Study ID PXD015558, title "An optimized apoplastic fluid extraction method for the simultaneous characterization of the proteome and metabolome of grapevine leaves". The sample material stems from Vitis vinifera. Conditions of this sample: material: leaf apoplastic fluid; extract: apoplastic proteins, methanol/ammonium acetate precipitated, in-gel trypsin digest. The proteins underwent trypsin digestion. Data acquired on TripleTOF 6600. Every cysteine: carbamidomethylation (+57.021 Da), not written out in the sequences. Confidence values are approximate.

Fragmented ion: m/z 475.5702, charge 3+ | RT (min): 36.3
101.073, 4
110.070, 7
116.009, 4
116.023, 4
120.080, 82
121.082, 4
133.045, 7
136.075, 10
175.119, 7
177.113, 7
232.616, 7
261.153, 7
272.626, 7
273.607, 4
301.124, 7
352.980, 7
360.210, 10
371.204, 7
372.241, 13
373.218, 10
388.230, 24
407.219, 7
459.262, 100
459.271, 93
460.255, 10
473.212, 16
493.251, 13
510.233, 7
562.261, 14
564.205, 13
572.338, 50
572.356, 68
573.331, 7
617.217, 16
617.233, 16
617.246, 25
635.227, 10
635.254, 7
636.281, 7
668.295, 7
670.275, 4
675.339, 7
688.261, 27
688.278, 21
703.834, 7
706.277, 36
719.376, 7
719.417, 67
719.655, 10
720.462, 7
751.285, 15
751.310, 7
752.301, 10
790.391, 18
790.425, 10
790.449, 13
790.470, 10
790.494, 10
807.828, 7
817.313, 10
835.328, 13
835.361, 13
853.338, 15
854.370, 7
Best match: TGTGSCAAFLANVR (near certain, 99%)
Modifications: only the fixed ones
Theoretical neutral mass: 1423.6878 Da
Precursor error: +0.7 ppm
Matched intensity: 47%
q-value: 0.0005
Fragment assignments:
* 175.12 = y(1) +R
* 388.23 = y(3) +NV
* 459.27 = y(4) +A
* 572.36 = y(5) +L
* 719.42 = y(6) +F
* 360.21 = y(6)^2+
* 790.45 = y(7) +A
* 564.21 = b(6)
* 635.25 = b(7) +A
* 706.28 = b(8) +A
* 853.34 = b(9) +F
* 371.20 = y(3)-NH3
* 617.23 = b(7)-H2O
* 688.28 = b(8)-H2O
* 835.33 = b(9)-H2O
* 120.08 = immonium F
* 133.05 = immonium C(cam)
* 121.08 = immonium F isotope